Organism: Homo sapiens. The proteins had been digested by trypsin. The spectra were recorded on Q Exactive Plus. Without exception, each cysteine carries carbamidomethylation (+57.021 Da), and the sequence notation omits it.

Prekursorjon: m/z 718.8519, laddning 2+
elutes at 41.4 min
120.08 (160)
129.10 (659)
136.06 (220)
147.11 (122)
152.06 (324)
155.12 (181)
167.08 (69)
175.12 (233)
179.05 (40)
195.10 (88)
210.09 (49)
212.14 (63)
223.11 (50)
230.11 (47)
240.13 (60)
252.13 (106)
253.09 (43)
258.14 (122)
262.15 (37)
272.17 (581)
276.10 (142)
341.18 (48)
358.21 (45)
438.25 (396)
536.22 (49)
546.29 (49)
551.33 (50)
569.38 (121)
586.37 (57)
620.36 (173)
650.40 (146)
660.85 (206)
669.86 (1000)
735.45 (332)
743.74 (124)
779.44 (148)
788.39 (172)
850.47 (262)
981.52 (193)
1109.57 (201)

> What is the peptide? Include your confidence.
{"KTQMAEVLPS(ph)PR": "high, 99%"}

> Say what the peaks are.
175.12  y1 +R
272.17  y2 +P
536.22  y4 +PS(ph)
358.21  b3 +KTQ
788.39  b7
438.25  y4-H3PO4
551.33  y5-H3PO4
650.40  y6-H3PO4
779.44  y7-H3PO4
850.47  y8-H3PO4
1109.57  y10-H3PO4
212.14  b2-H2O
341.18  b3-NH3
981.52  b9-NH3
669.86  precursor-H3PO4^2+
230.11  TQ internal

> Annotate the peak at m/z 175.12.
The peak at m/z 175.12 is assigned to y1, which represents the last residue (R), charge 1+.

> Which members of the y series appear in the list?
y1, y2 and y4.

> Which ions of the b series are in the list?
b3 and b7.

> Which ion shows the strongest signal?
m/z 669.86 is labelled precursor-H3PO4^2+, which refers to the whole peptide after loss of phosphoric acid.